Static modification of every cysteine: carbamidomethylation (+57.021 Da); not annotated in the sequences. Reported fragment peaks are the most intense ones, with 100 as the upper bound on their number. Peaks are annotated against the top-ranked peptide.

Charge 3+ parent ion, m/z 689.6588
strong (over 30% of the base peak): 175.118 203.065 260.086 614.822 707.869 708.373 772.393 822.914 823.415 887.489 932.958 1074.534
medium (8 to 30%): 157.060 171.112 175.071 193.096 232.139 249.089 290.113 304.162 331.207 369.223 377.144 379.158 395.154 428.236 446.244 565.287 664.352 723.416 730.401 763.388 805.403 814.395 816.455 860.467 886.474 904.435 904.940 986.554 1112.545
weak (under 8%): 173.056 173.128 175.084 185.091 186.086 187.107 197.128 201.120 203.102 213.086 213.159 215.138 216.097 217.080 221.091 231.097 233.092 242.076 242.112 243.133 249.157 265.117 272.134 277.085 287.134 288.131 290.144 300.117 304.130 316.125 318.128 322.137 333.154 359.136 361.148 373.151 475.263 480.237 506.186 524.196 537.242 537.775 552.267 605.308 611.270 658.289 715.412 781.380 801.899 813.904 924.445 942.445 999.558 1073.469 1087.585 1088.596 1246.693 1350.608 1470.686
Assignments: 175.12 -> y1 +R; 290.14 -> y2 +D; 446.24 -> y3 +R; 480.24 -> y8^2; 565.29 -> y10^2 +GL; 614.82 -> y11^2 +V; 664.35 -> y12^2 +V; 707.87 -> y13^2 +S; 772.39 -> y14^2 +E; 822.91 -> y15^2 +T; 932.96 -> y17^2 +GY; 203.07 -> b2 +SD; 260.09 -> b3 +G; 524.20 -> b5 +YT; 272.13 -> y2-18; 428.24 -> y3-18; 658.29 -> y5-17; 1112.55 -> y10-17; 763.39 -> y14-18^2; 813.90 -> y15-18^2; 814.40 -> y15-17^2; 924.45 -> y17-17^2; 242.08 -> b3-18; 506.19 -> b5-18; 175.07 -> a2; 171.11 -> int(GL); 173.06 -> int(DG); 187.11 -> int(SV); 193.10 -> int(GY-28); 203.10 -> int(TE-28); 213.09 -> int(TE-18); 217.08 -> int(ES); 221.09 -> int(GY); 231.10 -> int(TE); 265.12 -> int(YT); 300.12 -> int(TES-18); 304.13 -> int(GYT-18); 318.13 -> int(TES); 322.14 -> int(GYT); 708.37 -> y13^2 isotope; 823.42 -> y15^2 isotope
Interpretation: SDGYTESVVGLGNINDRDR [fairly confident, 90%]
Chemical formula: C84H135N27O34
Mass error: -5.8 ppm
Explained intensity: 60%
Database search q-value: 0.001
Measured neutral mass: 2065.955 Da
Residues whose order the peaks leave open: S1-D2, G10-L11, G12-D16

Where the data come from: Digestion enzyme: trypsin. Run on Q Exactive.